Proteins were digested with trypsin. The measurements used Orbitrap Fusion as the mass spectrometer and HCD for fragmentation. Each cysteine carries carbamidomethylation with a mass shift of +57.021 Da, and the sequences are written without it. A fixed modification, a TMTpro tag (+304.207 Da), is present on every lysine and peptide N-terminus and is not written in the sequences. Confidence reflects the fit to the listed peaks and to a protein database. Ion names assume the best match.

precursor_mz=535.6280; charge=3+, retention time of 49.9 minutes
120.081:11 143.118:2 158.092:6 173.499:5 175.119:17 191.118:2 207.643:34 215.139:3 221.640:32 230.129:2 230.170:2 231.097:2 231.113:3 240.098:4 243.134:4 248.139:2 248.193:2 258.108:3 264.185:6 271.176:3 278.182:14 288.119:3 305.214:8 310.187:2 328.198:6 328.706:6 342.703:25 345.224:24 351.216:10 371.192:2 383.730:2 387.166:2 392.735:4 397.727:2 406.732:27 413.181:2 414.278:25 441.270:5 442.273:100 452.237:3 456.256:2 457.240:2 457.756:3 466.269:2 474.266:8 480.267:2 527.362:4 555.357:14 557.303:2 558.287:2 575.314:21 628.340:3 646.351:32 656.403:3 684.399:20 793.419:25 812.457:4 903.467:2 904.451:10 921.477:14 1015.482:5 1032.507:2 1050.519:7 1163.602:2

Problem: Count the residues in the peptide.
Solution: It contains 11 residues.

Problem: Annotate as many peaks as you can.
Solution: 175.119 y1 +R | 345.224 y3 +GL | 474.266 y4 +E | 575.314 y5 +T | 646.351 y6 +A | 793.419 y7 +F | 921.477 y8 +Q | 1050.519 y9 +E | 1163.602 y10 +L | 442.273 b1 +H | 221.640 b1^2 | 555.357 b2 +L | 278.182 b2^2 | 684.399 b3 +E | 342.703 b3^2 | 812.457 b4 +Q | 406.732 b4^2 | 480.267 b5^2 +F | 158.092 y1-NH3 | 271.176 y2-NH3 | 328.198 y3-NH3 | 456.256 y4-H2O | 457.240 y4-NH3 | 557.303 y5-H2O | 558.287 y5-NH3 | 628.340 y6-H2O | 903.467 y8-H2O | 904.451 y8-NH3 | 452.237 y8-H2O^2 | 1032.507 y9-H2O | 397.727 b4-H2O^2 | 414.278 a1 | 527.362 a2 | 656.403 a3 | 215.139 LE-CO internal | 231.097 TE internal | 240.098 EQ-H2O internal | 243.134 LE internal | 258.108 EQ internal | 288.119 TEG internal | 371.192 LEQ internal | 120.081 imm F | 305.214 cleaved tag

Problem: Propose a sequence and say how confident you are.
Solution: HLEQFATEGLR
Chance of being right: 99%
Not ruled out: n/a

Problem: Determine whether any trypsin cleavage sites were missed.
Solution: Missed sites: 0.

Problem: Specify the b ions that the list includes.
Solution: b1, b2, b3, b4 and b5.

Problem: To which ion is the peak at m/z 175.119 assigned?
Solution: That's y1 at m/z 175.119, in other words the last residue (R), charge 1+.

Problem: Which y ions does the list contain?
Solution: y1, y3, y4, y5, y6, y7, y8, y9 and y10.